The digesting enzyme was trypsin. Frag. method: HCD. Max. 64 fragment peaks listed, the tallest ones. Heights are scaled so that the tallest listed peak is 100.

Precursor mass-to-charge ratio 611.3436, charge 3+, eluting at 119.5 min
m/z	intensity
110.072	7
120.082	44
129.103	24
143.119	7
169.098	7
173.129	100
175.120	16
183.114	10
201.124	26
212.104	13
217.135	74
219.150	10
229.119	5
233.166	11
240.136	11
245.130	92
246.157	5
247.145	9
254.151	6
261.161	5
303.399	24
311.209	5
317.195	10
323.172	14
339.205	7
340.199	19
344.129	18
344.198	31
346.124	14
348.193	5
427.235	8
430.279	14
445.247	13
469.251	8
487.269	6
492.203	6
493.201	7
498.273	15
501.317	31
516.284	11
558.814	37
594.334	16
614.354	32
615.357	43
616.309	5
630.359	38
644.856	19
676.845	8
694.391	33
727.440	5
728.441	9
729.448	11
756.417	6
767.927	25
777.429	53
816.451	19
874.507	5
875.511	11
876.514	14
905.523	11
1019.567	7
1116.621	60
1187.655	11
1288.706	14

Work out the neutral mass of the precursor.
M = (m/z − 1.00728) × 3 = 1831.009 Da.

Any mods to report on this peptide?
None to report.

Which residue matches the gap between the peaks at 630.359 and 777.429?
The gap equals 147.070 and corresponds to phenylalanine (F), which has a residue mass of 147.068.

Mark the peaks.
  120.08 immonium F
  169.10 internal-AP
  173.13 a2
  175.12 y1
  183.11 b2-H2O
  201.12 b2
  212.10 internal-PN
  217.14 internal-PF-CO
  219.15 internal-FV-CO
  245.13 internal-PF
  246.16 y2
  247.15 internal-FV
  317.20 y3
  340.20 internal-PNK
  344.20 internal-PFV
  348.19 internal-FVT
  427.24 b4-H2O
  430.28 y4
  445.25 b4
  487.27 internal-PNKF
  501.32 y5
  516.28 internal-PFVTA
  558.81 y10++
  594.33 y11++
  616.31 internal-PNKFE
  630.36 y6
  644.86 y12++
  694.39 y13++
  767.93 y14++
  777.43 y7
  816.45 y15++
  905.52 y8
  1019.57 y9
  1116.62 y10
  1187.66 y11
  1288.71 y12

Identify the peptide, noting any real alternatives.
SLPFVTAPNKFEALAAR (confidence 99%)

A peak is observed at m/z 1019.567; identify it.
m/z 1019.567 is y9: the last 9 residues (NKFEALAAR), charge 1+.